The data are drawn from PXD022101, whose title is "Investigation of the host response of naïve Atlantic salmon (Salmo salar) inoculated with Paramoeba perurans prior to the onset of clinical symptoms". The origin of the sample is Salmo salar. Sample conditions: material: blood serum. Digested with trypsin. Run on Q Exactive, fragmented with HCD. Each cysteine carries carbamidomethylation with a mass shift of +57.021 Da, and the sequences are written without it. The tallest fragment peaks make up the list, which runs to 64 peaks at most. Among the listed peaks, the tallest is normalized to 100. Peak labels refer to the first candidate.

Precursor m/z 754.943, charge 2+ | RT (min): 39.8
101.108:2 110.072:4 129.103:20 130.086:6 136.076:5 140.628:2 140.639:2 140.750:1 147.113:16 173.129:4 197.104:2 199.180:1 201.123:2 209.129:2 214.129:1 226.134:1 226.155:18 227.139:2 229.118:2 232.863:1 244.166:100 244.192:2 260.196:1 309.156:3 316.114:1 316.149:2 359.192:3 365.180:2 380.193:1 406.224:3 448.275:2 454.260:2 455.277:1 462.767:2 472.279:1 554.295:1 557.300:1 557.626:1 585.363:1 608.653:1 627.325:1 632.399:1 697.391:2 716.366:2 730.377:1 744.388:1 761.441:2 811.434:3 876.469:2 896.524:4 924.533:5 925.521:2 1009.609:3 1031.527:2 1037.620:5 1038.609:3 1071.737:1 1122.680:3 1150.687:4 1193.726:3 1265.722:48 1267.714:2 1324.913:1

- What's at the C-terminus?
  Lysine (K).

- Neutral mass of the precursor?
  Neutral mass: 1507.871 Da; formula: (m/z − 1.00728) × 2.

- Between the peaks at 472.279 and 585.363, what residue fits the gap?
  The two peaks differ by 113.084; this matches leucine or isoleucine (L/I), residue mass 113.084.

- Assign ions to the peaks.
  y2 244.17, b11 1265.72, y1-H2O 129.10, y2-H2O 226.16, y1 147.11, y1-NH3 130.09, b8 924.53, b9 1037.62, b10 1150.69, b7++ 406.22, y3 359.19, b7 811.43, a9 1009.61, internal-LD-CO 201.12, Imm-K 101.11, y4-H2O 454.26, b6 697.39, b2-NH3 197.10, b8++ 462.77, internal-LD 229.12, y2-NH3 227.14, y4 472.28, b2 214.13, y5 585.36

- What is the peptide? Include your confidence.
  GRELLQNLILDPK
Chance of being right: 99%
Alternative assignments: nothing close